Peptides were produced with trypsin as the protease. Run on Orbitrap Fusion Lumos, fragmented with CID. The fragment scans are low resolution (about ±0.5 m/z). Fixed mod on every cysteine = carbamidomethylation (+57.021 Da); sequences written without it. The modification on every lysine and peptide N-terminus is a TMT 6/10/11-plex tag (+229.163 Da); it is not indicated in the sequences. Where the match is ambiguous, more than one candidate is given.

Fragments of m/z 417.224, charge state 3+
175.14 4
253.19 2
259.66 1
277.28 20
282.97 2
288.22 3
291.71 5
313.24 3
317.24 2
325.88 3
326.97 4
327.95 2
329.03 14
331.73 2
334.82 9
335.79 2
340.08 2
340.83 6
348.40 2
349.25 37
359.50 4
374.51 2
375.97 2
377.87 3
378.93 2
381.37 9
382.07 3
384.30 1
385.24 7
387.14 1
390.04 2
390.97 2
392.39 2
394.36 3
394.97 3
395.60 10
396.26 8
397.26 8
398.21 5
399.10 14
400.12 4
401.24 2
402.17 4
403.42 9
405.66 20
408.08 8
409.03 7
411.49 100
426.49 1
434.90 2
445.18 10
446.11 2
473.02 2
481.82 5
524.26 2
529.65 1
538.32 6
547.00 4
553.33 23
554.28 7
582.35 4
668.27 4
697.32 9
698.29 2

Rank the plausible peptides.
TNHDHQIR
Assignment confidence: 95%

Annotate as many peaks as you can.
ion	m/z
precursor-H2O^3+	411.49
b4^2+	349.25
y4	553.33
y4^2+	277.28
y3-NH3	399.10
b2	445.18
y5^2+	334.82
y6^2+	403.42
b4	697.32
b7^2+	538.32
b6^2+	481.82
y5	668.27
y1	175.14
b3	582.35
y3-NH3 isotope	400.12
y2	288.22
b4 isotope	698.29
b2 isotope	446.11

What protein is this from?
Gephyrin (Gphn, Q03555), residues 9 to 16.